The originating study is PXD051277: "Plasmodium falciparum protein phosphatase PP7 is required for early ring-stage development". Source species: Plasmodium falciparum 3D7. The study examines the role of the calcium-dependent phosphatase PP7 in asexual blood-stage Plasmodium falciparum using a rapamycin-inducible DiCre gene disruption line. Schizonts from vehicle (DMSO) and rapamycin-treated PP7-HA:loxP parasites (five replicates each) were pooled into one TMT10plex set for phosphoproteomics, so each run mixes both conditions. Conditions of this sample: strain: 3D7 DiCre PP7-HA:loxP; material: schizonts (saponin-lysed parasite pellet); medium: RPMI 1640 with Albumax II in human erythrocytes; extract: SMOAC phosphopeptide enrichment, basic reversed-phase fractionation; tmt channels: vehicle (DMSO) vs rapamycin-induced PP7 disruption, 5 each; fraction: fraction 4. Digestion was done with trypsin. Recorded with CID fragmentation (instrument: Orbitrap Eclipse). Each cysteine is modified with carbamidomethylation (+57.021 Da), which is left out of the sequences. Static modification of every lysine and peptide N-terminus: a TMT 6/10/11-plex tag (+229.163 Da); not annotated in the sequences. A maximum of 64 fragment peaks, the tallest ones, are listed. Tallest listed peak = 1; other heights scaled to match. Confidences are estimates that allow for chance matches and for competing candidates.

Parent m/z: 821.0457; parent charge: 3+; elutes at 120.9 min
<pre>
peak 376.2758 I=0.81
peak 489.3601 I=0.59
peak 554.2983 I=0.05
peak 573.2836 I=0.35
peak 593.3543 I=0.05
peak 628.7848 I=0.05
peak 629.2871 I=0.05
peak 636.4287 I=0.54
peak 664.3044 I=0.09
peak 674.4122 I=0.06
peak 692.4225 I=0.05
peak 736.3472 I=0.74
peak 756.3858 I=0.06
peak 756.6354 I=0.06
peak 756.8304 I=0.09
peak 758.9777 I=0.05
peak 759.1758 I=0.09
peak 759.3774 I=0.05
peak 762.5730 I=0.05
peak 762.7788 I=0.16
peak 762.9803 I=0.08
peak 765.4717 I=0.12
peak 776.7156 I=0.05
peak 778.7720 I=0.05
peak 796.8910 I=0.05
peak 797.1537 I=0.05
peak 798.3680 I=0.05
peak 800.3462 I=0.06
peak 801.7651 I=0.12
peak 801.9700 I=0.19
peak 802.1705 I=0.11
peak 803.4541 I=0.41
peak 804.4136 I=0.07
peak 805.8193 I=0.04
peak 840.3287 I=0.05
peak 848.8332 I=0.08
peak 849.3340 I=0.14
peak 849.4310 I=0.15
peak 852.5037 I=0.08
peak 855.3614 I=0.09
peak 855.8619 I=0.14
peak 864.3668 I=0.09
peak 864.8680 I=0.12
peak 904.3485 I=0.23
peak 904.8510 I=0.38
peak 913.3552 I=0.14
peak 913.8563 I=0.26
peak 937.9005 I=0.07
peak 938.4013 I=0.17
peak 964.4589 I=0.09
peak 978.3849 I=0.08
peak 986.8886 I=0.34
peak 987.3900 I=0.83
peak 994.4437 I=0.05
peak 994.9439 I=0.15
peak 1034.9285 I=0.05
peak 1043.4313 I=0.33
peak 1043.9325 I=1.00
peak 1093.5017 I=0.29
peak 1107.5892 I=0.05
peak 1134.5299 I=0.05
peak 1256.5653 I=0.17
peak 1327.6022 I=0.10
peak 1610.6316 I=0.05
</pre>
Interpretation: NNDYLDEYAS(ph)DSEFLK, 80%; NNDYLDEYASDS(ph)EFLK, 15%
The site of the modification is ambiguous.
Protein: NE-rich protein (PF3D7_0723800, Q8IBL5)
Fragment annotation for the leading candidate: y1+ 376.2758; y2+ 489.3601; y8-H3PO4++ 554.2983; b3+ 573.2836; y3+ 636.4287; b4+ 736.3472; y4+ 765.4717; b5+ 849.4310; y5+ 852.5037; b6+ 964.4589; b7+ 1093.5017; y8-H3PO4+ 1107.5892; y7+ 1134.5299; b8+ 1256.5653; b9+ 1327.6022